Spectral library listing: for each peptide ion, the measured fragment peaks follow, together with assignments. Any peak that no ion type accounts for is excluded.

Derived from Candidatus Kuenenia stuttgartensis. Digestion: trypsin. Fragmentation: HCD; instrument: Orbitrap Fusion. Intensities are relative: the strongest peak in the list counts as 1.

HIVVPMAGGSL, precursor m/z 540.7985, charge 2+
(129.067 0.06) "int(AG)"; (132.103 0.29) "y1";
(145.062 0.10) "int(GS)"; (184.073 0.05) "int(GGS-H2O)";
(186.088 0.06) "int(AGG)"; (201.124 0.26) "y2-H2O";
(202.083 0.13) "int(GGS)"; (219.135 0.49) "y2";
(223.157 0.32) "a2"; (229.102 0.04) "int(PM)";
(251.152 0.41) "b2"; (258.146 0.17) "y3-H2O";
(273.121 0.07) "int(AGGS)"; (273.675 0.39) "b5++";
(300.139 0.09) "int(PMA)"; (315.168 0.22) "y4-H2O";
(332.210 0.19) "b3-H2O"; (339.195 0.10) "b6++";
(350.220 0.44) "b3"; (357.161 0.05) "int(PMAG)";
(374.714 0.49) "b7++"; (386.205 0.09) "y5-H2O";
(403.225 0.30) "b8++"; (404.216 0.06) "y5";
(421.294 0.12) "a4"; (431.736 0.05) "b9++";
(449.289 1.00) "b4"; (501.215 0.06) "int(PMAGGS)";
(546.343 0.06) "b5"; (614.300 0.15) "y7-H2O";
(632.310 0.16) "y7"; (677.384 0.77) "b6";
(720.427 0.05) "a7"; (748.421 0.23) "b7";
(805.443 0.13) "b8"; (862.465 0.25) "b9";
(931.486 0.09) "b10-H2O"; (949.497 0.09) "b10"
Estimated probability: 99%

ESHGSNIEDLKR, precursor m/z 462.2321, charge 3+
(175.120 0.45) "y1"; (208.654 0.27) "y3++";
(266.167 0.10) "y4++"; (303.215 0.25) "y2";
(321.683 0.14) "y5-H2O++"; (336.132 0.16) "b3-H2O";
(354.143 0.09) "b3"; (390.209 0.09) "y10+++";
(393.154 0.12) "b4-H2O"; (396.165 0.19) "int(HGSN)";
(416.300 0.50) "y3"; (480.186 0.13) "b5-H2O";
(516.280 0.09) "y9++"; (531.328 1.00) "y4";
(594.230 0.67) "b6-H2O"; (612.240 0.44) "b6";
(642.360 0.31) "y5-H2O"; (660.371 0.90) "y5";
(707.314 0.14) "b7-H2O"; (725.326 0.13) "b7"
Estimated probability: 99%

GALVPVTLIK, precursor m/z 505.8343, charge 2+
(129.067 0.03) "b2"; (129.103 0.02) "y1-H2O";
(130.087 0.01) "y1-NH3"; (147.114 0.03) "y1";
(169.134 0.03) "int(VP-CO)"; (185.166 0.09) "int(LV-CO)";
(197.130 0.16) "int(VP)"; (199.182 0.08) "int(LI-CO)";
(213.161 0.02) "int(LV)"; (214.156 0.01) "a3";
(215.140 0.03) "int(TL)"; (227.177 0.04) "int(LI)";
(242.151 0.61) "b3"; (260.198 0.03) "y2";
(280.167 0.05) "int(PVT-H2O)"; (284.198 0.03) "int(ALV)";
(296.198 0.03) "int(VPV)"; (298.178 0.12) "int(PVT)";
(313.225 0.08) "a4"; (328.225 0.02) "int(TLI)";
(335.730 0.14) "y6++"; (341.220 0.04) "b4";
(373.283 0.04) "y3"; (411.262 0.25) "int(PVTL)";
(474.331 0.12) "y4"; (524.347 0.11) "int(PVTLI)";
(573.400 0.03) "y5"; (652.442 0.02) "y6-H2O";
(670.453 1.00) "y6"; (769.522 0.14) "y7";
(882.607 0.04) "y8"
Estimated probability: 99%